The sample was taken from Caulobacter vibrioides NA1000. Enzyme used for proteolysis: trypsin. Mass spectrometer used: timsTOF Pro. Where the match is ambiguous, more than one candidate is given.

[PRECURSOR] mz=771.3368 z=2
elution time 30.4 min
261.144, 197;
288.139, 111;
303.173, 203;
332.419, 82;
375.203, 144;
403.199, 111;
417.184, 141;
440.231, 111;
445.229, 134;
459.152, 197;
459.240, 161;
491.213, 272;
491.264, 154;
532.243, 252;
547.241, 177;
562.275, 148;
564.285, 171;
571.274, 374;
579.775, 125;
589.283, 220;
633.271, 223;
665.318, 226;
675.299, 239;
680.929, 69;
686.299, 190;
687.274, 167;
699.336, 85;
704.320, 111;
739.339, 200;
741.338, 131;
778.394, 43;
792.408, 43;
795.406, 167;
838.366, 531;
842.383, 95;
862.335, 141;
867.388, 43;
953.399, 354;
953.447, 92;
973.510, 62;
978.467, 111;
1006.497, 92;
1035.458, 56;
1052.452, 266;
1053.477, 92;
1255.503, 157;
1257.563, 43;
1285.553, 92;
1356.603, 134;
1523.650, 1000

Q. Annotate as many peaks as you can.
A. 288.139: b2, 303.173: y2, 403.199: internal-TAMV, 547.241: y4, 571.274: b5-H2O, 589.283: b5, 675.299: y5, 686.299: b6-H2O, 704.320: b6, 838.366: y6, 953.399: y7, 1035.458: y8-NH3, 1052.452: y8

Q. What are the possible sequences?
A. WTAMVDYQEDQR (prob. 99%)